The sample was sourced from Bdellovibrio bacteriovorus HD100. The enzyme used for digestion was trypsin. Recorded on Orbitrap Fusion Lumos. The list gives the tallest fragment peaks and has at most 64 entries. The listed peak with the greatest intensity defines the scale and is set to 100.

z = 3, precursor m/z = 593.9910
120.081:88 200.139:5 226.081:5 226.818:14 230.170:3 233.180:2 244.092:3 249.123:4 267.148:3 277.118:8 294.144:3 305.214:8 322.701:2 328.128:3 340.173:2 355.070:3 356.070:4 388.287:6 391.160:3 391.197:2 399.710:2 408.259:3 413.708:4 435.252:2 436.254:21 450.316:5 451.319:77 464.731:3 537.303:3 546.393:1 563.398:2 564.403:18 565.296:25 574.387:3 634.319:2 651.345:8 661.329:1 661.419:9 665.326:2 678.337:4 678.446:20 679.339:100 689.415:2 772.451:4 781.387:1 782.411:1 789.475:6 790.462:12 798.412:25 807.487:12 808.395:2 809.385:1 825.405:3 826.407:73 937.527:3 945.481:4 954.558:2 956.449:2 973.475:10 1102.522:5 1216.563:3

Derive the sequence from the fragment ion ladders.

Precursor neutral mass is 1778.951 Da (m/z 593.9910, charge state 3+).

From the C-terminus, the y series, with water plus one proton (19.018) as its origin:
y1 451.319: +432.301 = K(+304.21)
y2 564.403: +113.084 = L/I
y3 678.446: +114.043 = N
y4 807.487: +129.041 = E
y5 954.558: +147.071 = F
MH+ - last y ion: 825.40 = a stretch that the mass alone does not identify

b ions read from the N-terminal end; the starting point is a proton (1.007):
b1 436.254: +435.247 = M with the terminal +304.21
b2 565.296: +129.042 = E
b3 679.339: +114.043 = N
b4 826.407: +147.068 = F
b5 973.475: +147.068 = F
b6 1102.522: +129.047 = E
b7 1216.563: +114.041 = N
Step from the final b ion to the whole peptide (MH+ - H2O): 545.38 = possibly K(+304.21) + L/I (order not shown)

(tmtpro)-MENFFENLK(tmtpro), calculated mass 1778.952 Da, is the peptide that was matched. The ladders do not distinguish L from I.

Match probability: 99%
Interpreted peaks: b3 at 679.339; imm(F) at 120.081; y1 at 451.319; b4 at 826.407; a4 at 798.412; b2 at 565.296; b1 at 436.254; y3 at 678.446; y2 at 564.403; y4-NH3 at 790.462; y4 at 807.487; b5 at 973.475; y3-NH3 at 661.419; int(FE) at 277.118; tag ion at 305.214; a3 at 651.345; y4-H2O at 789.475; b6 at 1102.522; int(EN-H2O) at 226.081; int(FE-CO) at 249.123; a5 at 945.481; int(EN) at 244.092; a1 at 408.259; int(ENF) at 391.160; y5-NH3 at 937.527; b7 at 1216.563; a2 at 537.303; b4-H2O at 808.395; y5 at 954.558; b5-NH3 at 956.449; b3-H2O at 661.329; b4-NH3 at 809.385; y2-H2O at 546.393